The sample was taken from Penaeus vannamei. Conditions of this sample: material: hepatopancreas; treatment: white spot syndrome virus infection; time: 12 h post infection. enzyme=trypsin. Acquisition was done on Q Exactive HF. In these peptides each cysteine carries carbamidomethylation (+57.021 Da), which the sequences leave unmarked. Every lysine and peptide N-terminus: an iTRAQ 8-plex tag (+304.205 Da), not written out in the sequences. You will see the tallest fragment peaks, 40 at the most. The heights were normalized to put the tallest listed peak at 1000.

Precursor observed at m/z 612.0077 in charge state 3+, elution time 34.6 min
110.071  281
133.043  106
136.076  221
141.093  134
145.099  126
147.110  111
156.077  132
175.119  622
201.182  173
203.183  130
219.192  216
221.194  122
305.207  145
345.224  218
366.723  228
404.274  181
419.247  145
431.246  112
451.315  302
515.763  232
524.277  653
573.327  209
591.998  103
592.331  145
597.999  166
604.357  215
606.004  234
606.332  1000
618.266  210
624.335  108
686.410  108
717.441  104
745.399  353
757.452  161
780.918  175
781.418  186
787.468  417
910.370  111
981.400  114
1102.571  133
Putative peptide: RRDEADSLLEAVR (prob. 99%)
Formula: C69[13C]7H132N25[15N]O26; Calculated monoisotopic mass: 1833.0011 Da; Mass error: +0.1 ppm; Matched intensity: 53%; Backbone bonds with an ion: 7 of 12; Protein: Transporter (C7M84_011403, A0A3R7M2U7); Protein positions: 572-584; Protein's organism: Penaeus vannamei; Neutral mass: 1833.001 Da; Order not shown by the fragments: R1-D3, A5-D6, S7-L8, L9-E10
Ion assignments: 175.119 y1 +R | 345.224 y3 +AV | 787.468 y7 | 1102.571 y10 +EAD | 366.723 b3++ +RRD | 431.246 b4++ +E | 524.277 b6++ +AD | 624.335 b8++ +SL | 745.399 b10++ +LE | 780.918 b11++ +A | 515.763 b6-NH3++ | 606.004 p-H2O+++ | 606.332 p-NH3+++ | 781.418 b11++ iso1